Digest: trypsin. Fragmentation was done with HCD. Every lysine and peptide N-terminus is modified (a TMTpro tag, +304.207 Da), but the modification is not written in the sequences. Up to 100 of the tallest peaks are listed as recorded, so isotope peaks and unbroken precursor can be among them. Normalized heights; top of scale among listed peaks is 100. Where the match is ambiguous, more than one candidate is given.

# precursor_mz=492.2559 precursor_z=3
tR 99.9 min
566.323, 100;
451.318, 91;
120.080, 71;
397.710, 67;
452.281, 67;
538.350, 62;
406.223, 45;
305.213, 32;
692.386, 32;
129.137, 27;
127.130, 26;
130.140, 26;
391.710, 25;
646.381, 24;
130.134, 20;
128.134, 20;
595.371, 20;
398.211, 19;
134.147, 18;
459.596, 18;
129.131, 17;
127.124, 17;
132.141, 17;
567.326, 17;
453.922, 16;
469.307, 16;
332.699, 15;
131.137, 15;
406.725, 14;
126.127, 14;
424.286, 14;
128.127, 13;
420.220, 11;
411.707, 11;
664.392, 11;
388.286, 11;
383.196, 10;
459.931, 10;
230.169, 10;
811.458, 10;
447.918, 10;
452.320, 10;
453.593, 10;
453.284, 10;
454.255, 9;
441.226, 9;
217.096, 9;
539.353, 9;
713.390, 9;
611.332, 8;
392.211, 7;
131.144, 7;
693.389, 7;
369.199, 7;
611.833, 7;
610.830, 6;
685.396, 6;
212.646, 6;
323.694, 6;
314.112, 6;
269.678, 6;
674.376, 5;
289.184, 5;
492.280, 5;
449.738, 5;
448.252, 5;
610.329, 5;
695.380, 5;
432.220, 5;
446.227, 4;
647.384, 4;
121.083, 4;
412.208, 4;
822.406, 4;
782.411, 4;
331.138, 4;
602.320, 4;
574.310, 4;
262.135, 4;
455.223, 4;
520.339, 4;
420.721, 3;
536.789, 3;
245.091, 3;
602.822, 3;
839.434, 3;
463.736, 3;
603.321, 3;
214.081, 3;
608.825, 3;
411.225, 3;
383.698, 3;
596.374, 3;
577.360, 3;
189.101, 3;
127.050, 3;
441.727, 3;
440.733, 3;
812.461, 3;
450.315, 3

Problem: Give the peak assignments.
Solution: y1 (451.318) | y2 (538.350) | y2 2+ (269.678) | y3 (595.371) | y5 2+ (455.223) | b1 (452.281) | b2 (566.323) | b3 (713.390) | y2-H2O (520.339) | y3-H2O (577.360) | y3-H2O 2+ (289.184) | y4-H3PO4 (664.392) | y4-H3PO4 2+ (332.699) | y5-H3PO4 (811.458) | b3-H2O (695.380) | b4-H3PO4 (782.411) | b5-H3PO4 (839.434) | a1 (424.286) | a3 (685.396) | precursor-H3PO4 3+ (459.596) | Imm-F (120.080) | tag ion (305.213) | reporter ion (126.127) | reporter ion (127.124) | reporter ion (127.130) | reporter ion (128.127) | reporter ion (128.134) | reporter ion (129.131) | reporter ion (129.137) | reporter ion (130.134) | reporter ion (130.140) | reporter ion (131.137) | reporter ion (131.144) | reporter ion (132.141) | reporter ion (134.147) | Imm-F isotope (121.083) | y1 isotope (452.320) | b1 isotope (453.284) | precursor-H3PO4 3+ isotope (459.931) | y2 isotope (539.353) | b2 isotope (567.326) | y3 isotope (596.374) | y5-H3PO4 isotope (812.461)

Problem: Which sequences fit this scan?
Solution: FNFS[Phospho]GSK
P(correct): 0.99
Also possible: nothing close

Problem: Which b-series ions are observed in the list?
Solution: b1, b2 and b3.

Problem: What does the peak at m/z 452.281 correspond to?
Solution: Ion: b1. m/z: 452.281. Corresponds to the first residue (F), charge 1+.

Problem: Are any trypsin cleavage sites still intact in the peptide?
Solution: No site was missed.